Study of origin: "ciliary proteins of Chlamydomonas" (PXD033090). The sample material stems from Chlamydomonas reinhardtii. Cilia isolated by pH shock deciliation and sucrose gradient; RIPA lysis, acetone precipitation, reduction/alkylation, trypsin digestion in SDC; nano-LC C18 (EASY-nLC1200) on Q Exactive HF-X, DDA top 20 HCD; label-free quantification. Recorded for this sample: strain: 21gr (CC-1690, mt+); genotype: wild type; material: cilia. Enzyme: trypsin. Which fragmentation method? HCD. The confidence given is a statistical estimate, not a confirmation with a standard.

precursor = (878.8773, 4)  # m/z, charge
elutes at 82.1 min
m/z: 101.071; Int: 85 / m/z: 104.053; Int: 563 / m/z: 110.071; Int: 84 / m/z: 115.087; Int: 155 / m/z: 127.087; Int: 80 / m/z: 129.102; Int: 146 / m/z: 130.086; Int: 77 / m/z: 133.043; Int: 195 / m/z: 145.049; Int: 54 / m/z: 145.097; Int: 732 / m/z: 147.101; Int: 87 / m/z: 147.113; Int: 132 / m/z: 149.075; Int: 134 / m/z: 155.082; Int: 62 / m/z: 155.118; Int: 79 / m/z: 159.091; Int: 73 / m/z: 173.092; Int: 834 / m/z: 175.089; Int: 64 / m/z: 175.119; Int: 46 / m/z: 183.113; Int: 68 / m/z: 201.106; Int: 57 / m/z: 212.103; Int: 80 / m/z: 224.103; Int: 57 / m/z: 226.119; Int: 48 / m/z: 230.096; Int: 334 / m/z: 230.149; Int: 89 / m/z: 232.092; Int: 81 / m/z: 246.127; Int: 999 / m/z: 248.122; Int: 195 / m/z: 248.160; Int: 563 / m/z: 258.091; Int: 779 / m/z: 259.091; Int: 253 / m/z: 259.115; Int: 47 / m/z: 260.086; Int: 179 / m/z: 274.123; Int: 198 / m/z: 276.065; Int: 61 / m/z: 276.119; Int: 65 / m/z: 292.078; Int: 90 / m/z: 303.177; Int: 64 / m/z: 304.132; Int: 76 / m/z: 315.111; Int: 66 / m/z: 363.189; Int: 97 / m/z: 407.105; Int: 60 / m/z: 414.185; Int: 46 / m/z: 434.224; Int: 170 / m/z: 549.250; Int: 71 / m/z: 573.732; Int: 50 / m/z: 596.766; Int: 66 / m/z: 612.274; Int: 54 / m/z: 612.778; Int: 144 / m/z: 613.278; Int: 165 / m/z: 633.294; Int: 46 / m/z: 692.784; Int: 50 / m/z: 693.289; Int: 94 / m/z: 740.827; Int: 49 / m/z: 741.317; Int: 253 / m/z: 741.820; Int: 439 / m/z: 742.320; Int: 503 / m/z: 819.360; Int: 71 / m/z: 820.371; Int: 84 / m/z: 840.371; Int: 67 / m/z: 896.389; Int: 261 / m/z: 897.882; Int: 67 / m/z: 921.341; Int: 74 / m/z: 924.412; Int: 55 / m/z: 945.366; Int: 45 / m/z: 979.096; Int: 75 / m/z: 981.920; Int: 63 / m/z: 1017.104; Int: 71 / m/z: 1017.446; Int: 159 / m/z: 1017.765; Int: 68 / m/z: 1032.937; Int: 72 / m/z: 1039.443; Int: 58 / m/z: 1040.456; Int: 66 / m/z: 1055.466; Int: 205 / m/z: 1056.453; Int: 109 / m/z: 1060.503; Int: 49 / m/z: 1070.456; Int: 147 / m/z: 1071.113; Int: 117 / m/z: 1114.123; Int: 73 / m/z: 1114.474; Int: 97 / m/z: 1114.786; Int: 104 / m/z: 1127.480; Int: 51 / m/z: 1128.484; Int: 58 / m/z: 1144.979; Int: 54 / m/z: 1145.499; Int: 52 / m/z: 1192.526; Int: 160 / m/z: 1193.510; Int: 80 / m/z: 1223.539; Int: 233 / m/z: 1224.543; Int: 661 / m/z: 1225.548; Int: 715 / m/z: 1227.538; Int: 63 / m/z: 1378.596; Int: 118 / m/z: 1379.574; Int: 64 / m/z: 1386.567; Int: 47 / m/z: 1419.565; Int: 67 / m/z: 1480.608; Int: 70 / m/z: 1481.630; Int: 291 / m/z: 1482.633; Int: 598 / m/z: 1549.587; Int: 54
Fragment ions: 101.071 [immonium Q] | 104.053 [immonium M] | 110.071 [immonium H] | 129.102 [y1-H2O] | 130.086 [y1-NH3] | 133.043 [immonium C(cam)] | 145.097 [a2] | 147.113 [y1] | 155.082 [b2-H2O] | 159.091 [immonium W] | 173.092 [b2] | 226.119 [internal PGA] | 230.149 [y2-H2O] | 248.160 [y2] | 304.132 [b3] | 315.111 [internal PGC[+57.0215]] | 363.189 [y3] | 407.105 [internal MC[+57.0215]D] | 434.224 [y4] | 549.250 [y5] | 596.766 [y10²⁺] | 819.360 [y13²⁺] | 840.371 [y7] | 896.389 [y15²⁺] | 924.412 [y25³⁺] | 981.920 [y17²⁺] | 1017.104 [y27³⁺] | 1017.446 [y27³⁺ 13C] | 1055.466 [y9] | 1070.456 [y28³⁺] | 1114.123 [y29³⁺] | 1192.526 [y10] | 1193.510 [y22-NH3²⁺] | 1378.596 [y11] | 1482.633 [b26²⁺]
Ranked matches: {"TAMC[+57.0215]DYDRPNPGATGNPGC[+57.0215]VWHSQYQDADTK": "99%"}
Mods: carbamidomethylation on C4 and carbamidomethylation on C19 | Calculated mass: 3511.4616 Da | Precursor mass error: +5.3 ppm | Matched intensity: 40% | Bond coverage: 16 of 30 | Source protein: Calcium-transporting ATPase (CHLRE_12g505350v5, A0A2K3D2Z5) | Protein positions: 920-950 | Organism: Chlamydomonas reinhardtii | Order not fixed by the main ion series: T1-A2, D5-Y6, D7-T14, G15-N16, P17-G18, C19-V20, S23-Q24, Y25-Q26